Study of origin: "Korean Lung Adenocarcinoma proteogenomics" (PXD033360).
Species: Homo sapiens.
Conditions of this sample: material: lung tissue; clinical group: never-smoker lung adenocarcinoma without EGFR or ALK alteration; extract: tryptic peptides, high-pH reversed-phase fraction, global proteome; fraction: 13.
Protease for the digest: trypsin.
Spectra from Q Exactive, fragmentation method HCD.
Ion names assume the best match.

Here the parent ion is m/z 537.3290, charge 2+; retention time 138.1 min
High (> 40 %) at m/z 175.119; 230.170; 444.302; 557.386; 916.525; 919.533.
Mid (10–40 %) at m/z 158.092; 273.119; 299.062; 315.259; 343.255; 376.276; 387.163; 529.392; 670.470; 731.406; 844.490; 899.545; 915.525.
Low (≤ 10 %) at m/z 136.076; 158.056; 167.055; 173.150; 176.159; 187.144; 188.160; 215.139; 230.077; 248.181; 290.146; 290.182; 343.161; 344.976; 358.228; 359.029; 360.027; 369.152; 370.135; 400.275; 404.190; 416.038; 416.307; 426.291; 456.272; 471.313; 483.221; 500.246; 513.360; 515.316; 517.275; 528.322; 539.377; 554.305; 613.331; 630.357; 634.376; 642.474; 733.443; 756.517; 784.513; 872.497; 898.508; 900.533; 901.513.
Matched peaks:
- 175.119: y1
- 230.170: intact tag
- 444.302: b2
- 557.386: b3
- 731.406: y6
- 343.255: b1
- 670.470: b4
- 899.545: b6
- 315.259: a1
- 273.119: y2-NH3
- 158.092: y1-NH3
- 387.163: y3-NH3
- 529.392: a3
- 539.377: b3-H2O
- 784.513: b5
- 517.275: y4
- 215.139: internal-TI
- 500.246: y4-NH3
- 630.357: y5
- 416.307: a2
- 426.291: b2-H2O
- 290.146: y2
- 528.322: prec-H2O²⁺
- 642.474: a4
- 404.190: y3
- 187.144: internal-TI-CO
- 230.077: internal-ND
- 343.161: internal-LND
- 613.331: y5-NH3
- 756.517: a5
Top hit: [TMT6plex]-LTILNDR (confidence 99%)
Formula: C44[13C]4H85N12[15N]O14
Monoisotopic mass: 1072.6443 Da
Matched intensity: 66%
Cleavages seen: 6 of 6
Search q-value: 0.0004
Residues whose order the peaks leave open: none